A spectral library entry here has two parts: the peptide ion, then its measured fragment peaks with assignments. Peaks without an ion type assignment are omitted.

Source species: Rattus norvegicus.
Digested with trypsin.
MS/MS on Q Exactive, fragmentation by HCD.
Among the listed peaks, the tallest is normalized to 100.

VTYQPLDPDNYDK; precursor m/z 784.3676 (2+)
147.113[1.8] "y1"
173.128[12.0] "a2"
183.113[7.5] "b2-H2O"
183.149[3.4] "internal-PL-CO"
201.123[15.1] "b2"
211.143[1.5] "internal-PL"
213.087[1.5] "internal-DP"
229.118[1.4] "internal-LD"
237.123[11.3] "internal-TY-CO"
247.108[1.8] "internal-TY-H2O"
262.141[5.2] "y2"
265.117[7.0] "internal-TY"
292.128[36.2] "internal-YQ"
326.172[7.8] "internal-PLD"
327.129[5.5] "internal-PDN"
346.175[21.3] "b3-H2O"
364.187[3.1] "b3"
393.176[6.6] "internal-TYQ"
425.202[5.3] "y3"
442.158[1.5] "internal-DPDN"
490.191[5.6] "internal-PDNY"
492.244[3.8] "b4"
538.746[6.8] "y9^2+"
539.246[21.1] "y4"
593.769[7.9] "y10-H2O^2+"
605.216[11.6] "internal-PDNYD"
654.273[3.7] "y5"
733.315[4.5] "y6-H2O"
734.303[5.0] "y6-NH3"
751.324[100.0] "y6"
866.351[15.6] "y7"
979.426[6.1] "y8"
1058.467[5.1] "y9-H2O"
1059.474[6.4] "y9-H2O isotope"
1076.487[85.7] "y9"
1187.516[12.4] "y10-NH3"
1367.619[3.5] "y11"
Confidence in the match: 99%

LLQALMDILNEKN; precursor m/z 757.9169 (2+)
199.180[100.0] "a2"
227.175[55.0] "b2"
244.129[26.5] "y2-NH3"
261.156[49.3] "y2"
313.186[64.6] "internal-LQA"
355.233[67.8] "b3"
360.159[46.1] "internal-LMD"
372.187[32.0] "y3-H2O"
390.197[24.7] "y3"
426.272[48.6] "b4"
504.241[63.4] "y4"
617.324[58.9] "y5"
730.405[31.3] "y6"
845.436[55.4] "y7"
976.473[96.7] "y8"
1089.563[62.2] "y9"
1160.598[73.5] "y10"
1271.630[26.4] "y11-NH3"
Confidence in the match: 99%